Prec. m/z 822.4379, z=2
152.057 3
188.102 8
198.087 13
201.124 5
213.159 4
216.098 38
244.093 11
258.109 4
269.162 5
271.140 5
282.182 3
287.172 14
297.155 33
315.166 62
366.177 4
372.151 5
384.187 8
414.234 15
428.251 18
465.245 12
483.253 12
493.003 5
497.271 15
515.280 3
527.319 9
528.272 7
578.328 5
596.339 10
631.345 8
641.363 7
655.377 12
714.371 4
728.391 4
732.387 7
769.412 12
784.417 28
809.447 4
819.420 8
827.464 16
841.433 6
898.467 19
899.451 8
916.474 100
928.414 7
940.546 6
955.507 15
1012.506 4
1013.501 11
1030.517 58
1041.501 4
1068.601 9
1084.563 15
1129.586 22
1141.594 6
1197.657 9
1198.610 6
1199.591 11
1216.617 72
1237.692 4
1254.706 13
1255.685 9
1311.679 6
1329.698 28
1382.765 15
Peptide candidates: {"NTVISVNPSTKLQEGG": "high"}
Elemental formula: C69H118N20O26 | Calculated mass: 1642.8526 Da | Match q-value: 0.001 | From protein: Vascular cell adhesion protein 1 (VCAM1, P19320) | Location: 225-240
Matched peaks:
* 188.102 = a2
* 198.087 = b2-H2O
* 201.124 = internal-TV
* 213.159 = internal-VI
* 216.098 = b2
* 244.093 = y3-H2O
* 258.109 = internal-QE
* 287.172 = a3
* 297.155 = b3-H2O
* 315.166 = b3
* 372.151 = y4-H2O
* 414.234 = internal-ISVN
* 428.251 = b4
* 497.271 = b5-H2O
* 515.280 = b5
* 527.319 = internal-PSTKL
* 596.339 = b6-H2O
* 631.345 = y6
* 655.377 = internal-PSTKLQ
* 728.391 = b7
* 732.387 = y7
* 819.420 = y8
* 898.467 = y9-H2O
* 899.451 = y9-NH3
* 916.474 = y9
* 1012.506 = y10-H2O
* 1030.517 = y10
* 1129.586 = y11
* 1198.610 = y12-H2O
* 1199.591 = y12-NH3
* 1216.617 = y12
* 1254.706 = b12
* 1311.679 = y13-H2O
* 1329.698 = y13
* 1382.765 = b13

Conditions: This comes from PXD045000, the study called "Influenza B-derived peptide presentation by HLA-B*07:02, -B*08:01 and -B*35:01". Sample organism: Homo sapiens. Sample details: strain: C1R.B*35:01; material: B-lymphoblastoid cells; genotype: transfected with HLA-B*35:01; treatment: uninfected; extract: HLA class I peptides immunopurified with W6/32 antibody; fraction: pool 4. Note that the peptides were measured with no protease digestion. Data were collected on Q Exactive.